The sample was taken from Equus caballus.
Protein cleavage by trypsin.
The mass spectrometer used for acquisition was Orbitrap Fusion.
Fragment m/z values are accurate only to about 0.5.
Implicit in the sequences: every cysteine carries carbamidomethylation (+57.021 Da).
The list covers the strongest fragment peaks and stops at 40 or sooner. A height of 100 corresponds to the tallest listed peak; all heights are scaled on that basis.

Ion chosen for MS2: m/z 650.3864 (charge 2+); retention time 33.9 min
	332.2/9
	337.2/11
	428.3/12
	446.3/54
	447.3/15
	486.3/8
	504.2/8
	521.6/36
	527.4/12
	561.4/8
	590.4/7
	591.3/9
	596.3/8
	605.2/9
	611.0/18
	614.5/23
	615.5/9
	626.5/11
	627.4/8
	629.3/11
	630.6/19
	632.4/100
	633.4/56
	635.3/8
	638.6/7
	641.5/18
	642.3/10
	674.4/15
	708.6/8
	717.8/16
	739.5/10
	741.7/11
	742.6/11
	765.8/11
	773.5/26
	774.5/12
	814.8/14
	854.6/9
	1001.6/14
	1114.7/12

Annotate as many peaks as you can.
[(428.3, "y4-H2O"), (446.3, "y4"), (447.3, "y4 iso1"), (527.4, "b5"), (561.4, "y5"), (626.5, "b6"), (641.5, "precursor-H2O++"), (674.4, "y6"), (739.5, "b7"), (773.5, "y7"), (774.5, "y7 iso1"), (854.6, "b8"), (1001.6, "y9"), (1114.7, "y10")]

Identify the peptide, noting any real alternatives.
GKIDIVIDALSR (0.99)

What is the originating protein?
Corticosteroid-binding globulin (SERPINA6, F7DRS2), residues 270 to 281.

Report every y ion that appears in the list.
y4, y5, y6, y7, y9 and y10.

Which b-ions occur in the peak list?
b5, b6, b7 and b8.